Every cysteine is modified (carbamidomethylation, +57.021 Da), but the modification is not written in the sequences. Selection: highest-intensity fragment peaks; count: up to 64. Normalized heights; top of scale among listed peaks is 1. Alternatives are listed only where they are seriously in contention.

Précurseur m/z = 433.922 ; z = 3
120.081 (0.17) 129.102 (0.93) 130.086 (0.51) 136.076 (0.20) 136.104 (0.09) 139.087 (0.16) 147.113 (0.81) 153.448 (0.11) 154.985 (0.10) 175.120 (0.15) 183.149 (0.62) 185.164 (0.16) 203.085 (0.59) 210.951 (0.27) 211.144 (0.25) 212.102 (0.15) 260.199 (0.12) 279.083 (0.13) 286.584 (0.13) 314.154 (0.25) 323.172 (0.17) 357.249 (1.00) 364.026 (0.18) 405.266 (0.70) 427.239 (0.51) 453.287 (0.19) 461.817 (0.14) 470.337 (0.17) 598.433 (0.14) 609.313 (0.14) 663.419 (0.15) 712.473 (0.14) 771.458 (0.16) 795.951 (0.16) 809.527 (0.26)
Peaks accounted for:
147.11  y1 +K
260.20  y2 +I
357.25  y3 +P
470.34  y4 +L
598.43  y5 +K
712.47  y6 +N
809.53  y7 +P
405.27  y7^2+
461.82  y8^2+ +L
279.08  b2 +M[Oxidation]M
129.10  y1-H2O
130.09  y1-NH3
453.29  y8-NH3^2+
314.15  b3-CH4SO
427.24  b4-CH4SO
183.15  int LP-CO
211.14  int LP
212.10  int PN
663.42  int PNKLPI
Proposed peptide: M[Oxidation]MVLPNKLPIK
How sure: tentative
Next best: MM[Oxidation]VLPNKLPIK - tentative
Localization is not certain.
Precursor neutral mass: 1298.744 Da

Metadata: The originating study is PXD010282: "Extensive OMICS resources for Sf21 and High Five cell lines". Species listed for the study: Spodoptera frugiperda and Trichoplusia ni. Recorded for this sample: strain: High Five; material: cells; extract: tryptic peptides, high pH reversed-phase prefractionated; method: MaxQuant Andromeda peak list, HCD FTMS. The peptides result from digestion with trypsin. Fragments with a clear isotope pattern were recalculated as singly charged ions.